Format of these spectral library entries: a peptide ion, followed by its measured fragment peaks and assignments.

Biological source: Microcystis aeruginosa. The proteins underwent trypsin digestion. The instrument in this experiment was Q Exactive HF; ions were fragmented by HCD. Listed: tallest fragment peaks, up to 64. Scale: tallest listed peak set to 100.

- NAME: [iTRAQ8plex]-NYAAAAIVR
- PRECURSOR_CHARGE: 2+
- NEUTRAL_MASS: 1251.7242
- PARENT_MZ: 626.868
   Ion m/z  Intensity annotation
   112.087          7  Imm-R-NH3
   136.076          7      Imm-Y
   139.087          9
   141.093         14
   143.100         17
   145.100         10
   145.110         16
   147.109         17
   149.116          7
   158.092         17   y(1)-NH3
   159.104          9
   160.088         10
   161.111          8
   162.094          9
   163.098         15
   175.119        100       y(1)
   201.183         44
   203.184         26
   205.190         12
   219.193         22
   221.194         14
   255.086         15
   257.160         12   y(2)-NH3
   271.176          8
   285.155          7  int. AAAA
   294.191          6
   303.197          6
   305.208          9
   376.246          8
   419.252         30       b(1)
   420.235         22
   442.263          8
   451.315         18
   465.294         23
   514.372          7
   530.326          6
   550.384         12
   554.316         10       a(2)
   573.342         43
   582.315         10       b(2)
   597.831         40
   600.382         10       y(6)
   618.354          7 parent-NH3++
   632.314          8
   633.390          9
   653.349         10       b(3)
   671.420         19       y(7)
   720.489          9
   724.390         10       b(4)
   726.453         11
   745.397          6
   795.425         14       b(5)
   834.484         18       y(8)
   841.477         11
   844.466          8
   866.460         14       b(6)
   890.451          9
   931.504          8
   948.525         64
  1034.547          9
  1106.622         12
  1107.608          6
  1108.620         13
  1110.628         11
END
Probability correct: 0.99

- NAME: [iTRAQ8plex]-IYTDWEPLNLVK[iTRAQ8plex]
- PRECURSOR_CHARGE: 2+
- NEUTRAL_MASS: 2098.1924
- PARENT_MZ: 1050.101
   Ion m/z  Intensity annotation
   136.076          8      Imm-Y
   139.087         20
   141.093         28
   141.103         13
   143.100         44
   143.109          7
   145.100         31
   145.109         32
   147.109         35
   149.116         17
   157.097          5
   159.091          6      Imm-W
   159.104         11
   161.110         11
   163.098          6
   163.111         14
   165.118          5
   166.102          6
   183.149          8
   188.110          7
   188.151          5
   201.183        100
   203.183         37
   205.190         27
   211.143          7
   219.194         57
   221.194         20
   223.200          9
   233.132          7
   259.092          8
   304.227         10
   305.209         41 intact tag
   325.187         22   int. PLN
   334.178          5
   390.299         16       a(1)
   418.293         82       b(1)
   434.252         30
   438.269         10  int. PLNL
   451.315         83       y(1)
   548.295         18
   550.384         15       y(2)
   552.362         11
   581.357         21       b(2)
   663.463          8       y(3)
   667.366          8
   682.400          5       b(3)
   683.427          5
   695.367         12
   777.508          5       y(4)
   795.426          5
   797.431         39       b(4)
   823.420         23
   824.423         24
   900.549          5
   936.494          8
   937.508          9
   955.514          7       a(5)
   983.507         10       b(5)
   987.644         19       y(6)
  1084.555          7       a(6)
  1112.553         31       b(6)
  1198.596          5
  1199.610         10
  1794.958          6
END
Probability correct: 0.99

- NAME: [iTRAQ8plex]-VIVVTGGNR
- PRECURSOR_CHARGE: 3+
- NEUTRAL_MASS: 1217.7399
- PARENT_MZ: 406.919
   Ion m/z  Intensity annotation
   101.088          4
   110.071          7
   112.087          7  Imm-R-NH3
   129.102          5
   130.065          4
   132.084          4
   136.076          6
   139.087          6
   141.093         12
   143.100          9
   144.081          5
   145.100          7
   145.109          6
   147.108         11
   153.108         57
   157.097          4
   158.081          4
   158.092          8   y(1)-NH3
   159.104         11
   160.088         37
   161.110          5
   162.094        100
   163.111          6
   165.118          5
   166.102         13
   171.091          5
   173.128          5
   174.131          5
   175.119         31       y(1)
   182.611         13
   184.133         10
   186.140         21
   188.070          6
   188.146         63
   192.124          4
   201.183         27
   203.183         14
   204.141         18
   205.190          5
   219.194         16
   220.642          6
   221.194          7
   261.171          4
   272.135          4   y(2)-NH3
   303.219          5
   305.207         16
   323.222         12
   362.232         10
   376.282          9       a(1)
   381.716          4
   386.739          4
   395.158          6
   403.204         12       y(4)
   404.275         35       b(1)
   420.236          5
   440.279         10
   451.314         10
   458.269          5
   472.275          5
   504.253         19       y(5)
   517.360         21       b(2)
   537.307          4
   603.321          9       y(6)
   616.427          8       b(3)
END
Probability correct: 0.99

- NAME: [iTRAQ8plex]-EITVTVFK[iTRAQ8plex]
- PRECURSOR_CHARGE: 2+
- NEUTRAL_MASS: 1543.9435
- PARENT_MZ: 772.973
   Ion m/z  Intensity annotation
   102.055          5      Imm-E
   103.088          5
   110.072         35
   134.088          5
   136.075         26
   139.086          8
   141.093         38
   141.102          5
   143.100         21
   145.099         18
   145.109         17
   147.109         37
   149.116          7
   158.093          7
   159.103         21
   160.088         39
   161.110         15
   162.094          7
   163.097         38
   163.111         16
   165.117          5
   166.101         26
   167.093         10
   175.119         32
   201.183         61
   203.183         36
   205.190         18
   219.194         36
   221.194         27
   223.200          6
   226.116          5
   255.085          7
   259.092          8
   305.206         40
   323.219          4
   379.413         23
   379.461         14
   404.275          5
   406.256          5       a(1)
   434.251        100       b(1)
   451.314         42       y(1)
   452.323          6
   519.337          5       a(2)
   547.333         27       b(2)
   548.357          6
   598.381         29       y(2)
   630.369         16   b(3)-H2O
   648.012          5
   648.377          8       b(3)
   697.447          7       y(3)
   747.450          6       b(4)
   798.493         16       y(4)
   830.487          5   b(5)-H2O
   848.500          9       b(5)
   897.566          6       y(5)
   929.548          5   b(6)-H2O
   947.568          4       b(6)
   998.616          8       y(6)
  1008.509          6
  1093.501          4
  1111.686         15       y(7)
  1237.112          5
  1240.726         18
  1399.830          5
END
Probability correct: 0.99